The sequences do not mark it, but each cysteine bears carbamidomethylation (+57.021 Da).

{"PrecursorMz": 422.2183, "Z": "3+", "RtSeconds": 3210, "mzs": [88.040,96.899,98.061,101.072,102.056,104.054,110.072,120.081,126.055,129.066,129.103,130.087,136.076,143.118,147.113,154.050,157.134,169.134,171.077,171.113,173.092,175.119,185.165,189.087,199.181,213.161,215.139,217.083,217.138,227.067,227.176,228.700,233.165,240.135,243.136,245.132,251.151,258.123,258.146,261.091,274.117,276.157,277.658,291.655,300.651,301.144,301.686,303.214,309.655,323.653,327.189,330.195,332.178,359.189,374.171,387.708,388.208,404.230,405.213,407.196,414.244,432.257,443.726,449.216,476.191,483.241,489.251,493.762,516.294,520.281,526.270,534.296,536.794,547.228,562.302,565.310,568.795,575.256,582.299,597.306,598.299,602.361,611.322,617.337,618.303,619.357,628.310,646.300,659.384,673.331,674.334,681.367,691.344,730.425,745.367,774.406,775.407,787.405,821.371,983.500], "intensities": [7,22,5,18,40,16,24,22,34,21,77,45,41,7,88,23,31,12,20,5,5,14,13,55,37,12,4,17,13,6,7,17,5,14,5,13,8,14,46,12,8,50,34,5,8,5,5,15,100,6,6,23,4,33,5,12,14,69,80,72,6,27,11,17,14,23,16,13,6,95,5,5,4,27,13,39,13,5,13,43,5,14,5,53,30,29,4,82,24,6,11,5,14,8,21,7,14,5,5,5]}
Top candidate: AGM(+15.99)RDVVLMEK
Estimated confidence: 99%
Molecular formula: C52H93N15O17S2
Monoisotopic mass: 1263.6315 Da
Matched intensity: 42%
Bonds covered: 8 of 10
Protein: Dimethylglycine dehydrogenase, mitochondrial (Dmgdh, Q9DBT9)
Residues: 64-74
Protein's organism: Mus musculus
Precursor neutral mass: 1263.633 Da
Residues whose order the peaks leave open: M3-D5
Explained peaks:
y4 520.281
y1 147.113
b6 646.300
y1-H2O 129.103
y3 407.196
y2 276.157
y2-H2O 258.146
y1-NH3 130.087
y10++ 597.306
immonium E 102.056
y10-CH4SO++ 565.310
a6 618.303
y5 619.357
b5 547.228
b2 129.066
b7 745.367
a2 101.072
immonium M 104.054
int(GM(+15.99)RD) 476.191
b6-CH4SO 582.299
y9++ 568.795
b5++ 274.117
immonium D 88.040
b6++ 323.653
b7-CH4SO 681.367
y9-CH4SO++ 536.794

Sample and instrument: The biological material was derived from Mus musculus. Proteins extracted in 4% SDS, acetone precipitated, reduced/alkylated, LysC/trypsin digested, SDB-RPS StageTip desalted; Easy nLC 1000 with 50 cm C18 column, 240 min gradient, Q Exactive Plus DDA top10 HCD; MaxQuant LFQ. The proteins had been digested by trypsin. Method used for fragmentation: HCD.